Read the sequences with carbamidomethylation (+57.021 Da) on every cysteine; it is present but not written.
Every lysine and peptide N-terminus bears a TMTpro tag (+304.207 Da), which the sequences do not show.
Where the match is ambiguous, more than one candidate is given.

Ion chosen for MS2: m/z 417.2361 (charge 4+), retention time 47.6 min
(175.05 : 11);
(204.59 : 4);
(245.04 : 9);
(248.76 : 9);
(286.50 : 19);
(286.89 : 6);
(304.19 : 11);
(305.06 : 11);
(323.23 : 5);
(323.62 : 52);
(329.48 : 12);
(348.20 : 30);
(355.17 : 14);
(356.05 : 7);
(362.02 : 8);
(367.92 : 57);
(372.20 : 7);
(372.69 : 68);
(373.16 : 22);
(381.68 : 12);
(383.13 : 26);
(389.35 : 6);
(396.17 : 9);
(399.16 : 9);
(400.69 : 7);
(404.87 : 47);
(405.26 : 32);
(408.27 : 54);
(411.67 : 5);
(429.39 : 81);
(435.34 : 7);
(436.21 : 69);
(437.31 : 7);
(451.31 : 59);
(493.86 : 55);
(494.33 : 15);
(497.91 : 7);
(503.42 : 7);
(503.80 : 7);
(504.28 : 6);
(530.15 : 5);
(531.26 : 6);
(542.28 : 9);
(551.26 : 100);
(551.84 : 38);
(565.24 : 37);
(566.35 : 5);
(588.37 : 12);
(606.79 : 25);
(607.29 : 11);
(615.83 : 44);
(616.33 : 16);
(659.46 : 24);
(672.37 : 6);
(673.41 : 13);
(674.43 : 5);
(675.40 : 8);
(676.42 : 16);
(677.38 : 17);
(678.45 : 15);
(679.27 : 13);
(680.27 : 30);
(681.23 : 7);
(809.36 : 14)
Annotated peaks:
| m/z | ion |
|---|---|
| 175.05 | y1 +R |
| 607.29 | y2 +K |
| 304.19 | y2^2+ |
| 372.69 | y3^2+ +H |
| 429.39 | y4^2+ +L |
| 493.86 | y5^2+ +E |
| 551.26 | y6^2+ +D |
| 367.92 | y6^3+ |
| 615.83 | y7^2+ +E |
| 436.21 | b1 +M |
| 565.24 | b2 +E |
| 680.27 | b3 +D |
| 809.36 | b4 +E |
| 405.26 | b4^2+ |
| 530.15 | b6^2+ +LH |
| 396.17 | b4-H2O^2+ |
| 408.27 | a1 |
| 437.31 | b1 M+1 |
| 566.35 | b2 M+1 |
| 681.23 | b3 M+1 |
Candidates:
1. MEDELHKR (0.99)
Calculated mass: 1664.9165 Da
Mass error: -0.7 ppm
Observed mass: 1664.915 Da
Order not shown by the fragments: none

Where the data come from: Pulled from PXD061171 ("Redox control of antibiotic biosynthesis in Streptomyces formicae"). The sample was obtained from Streptomyces formicae. Experimental condition: material: whole-cell biomass; medium: SFM agar; time: 5 days growth. Digestion enzyme: trypsin. Acquisition details: instrument Orbitrap Eclipse, fragmentation CID. Fragment m/z values are accurate only to about 0.5.